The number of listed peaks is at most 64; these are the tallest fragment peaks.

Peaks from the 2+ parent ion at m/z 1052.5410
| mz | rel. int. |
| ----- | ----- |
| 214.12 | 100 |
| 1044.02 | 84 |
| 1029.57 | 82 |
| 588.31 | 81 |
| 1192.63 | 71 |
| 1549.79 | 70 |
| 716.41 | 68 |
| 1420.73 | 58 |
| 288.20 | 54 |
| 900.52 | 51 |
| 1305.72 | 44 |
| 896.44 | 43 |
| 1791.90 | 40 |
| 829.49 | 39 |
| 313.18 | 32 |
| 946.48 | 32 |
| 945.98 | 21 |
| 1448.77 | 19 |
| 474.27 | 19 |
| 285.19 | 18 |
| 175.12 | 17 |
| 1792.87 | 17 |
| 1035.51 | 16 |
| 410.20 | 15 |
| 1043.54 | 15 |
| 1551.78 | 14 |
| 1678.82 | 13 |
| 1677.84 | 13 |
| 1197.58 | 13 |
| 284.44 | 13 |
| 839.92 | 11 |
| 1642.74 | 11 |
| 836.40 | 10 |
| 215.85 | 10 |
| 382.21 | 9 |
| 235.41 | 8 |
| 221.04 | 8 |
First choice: GGVVNQEDLYEALKNGEIR [almost certain]
Elemental formula: C90H146N26O32; Theoretical neutral mass: 2103.0596 Da; Backbone bonds with an ion: 15 of 18; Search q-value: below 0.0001; Species: Nematostella vectensis; Neutral mass: 2103.067 Da
Peak labels:
* 175.12 = y(1)
* 288.20 = y(2)
* 474.27 = y(4)
* 588.31 = y(5)
* 716.41 = y(6)
* 829.49 = y(7)
* 900.52 = y(8)
* 1029.57 = y(9)
* 1192.63 = y(10)
* 1305.72 = y(11)
* 1420.73 = y(12)
* 1549.79 = y(13)
* 1677.84 = y(14)
* 1791.90 = y(15)
* 896.44 = y(15)(2+)
* 945.98 = y(16)(2+)
* 214.12 = b(3)
* 313.18 = b(4)
* 410.20 = b(5)-NH3
* 285.19 = a(4)
* 1043.54 = prec-H2O(2+)
* 1044.02 = prec-NH3(2+)
* 946.48 = y(16)(2+) isotope

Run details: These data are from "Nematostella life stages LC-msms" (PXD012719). The sample originates from Nematostella vectensis. The proteins had been digested by trypsin. Acquired on Q Exactive with HCD.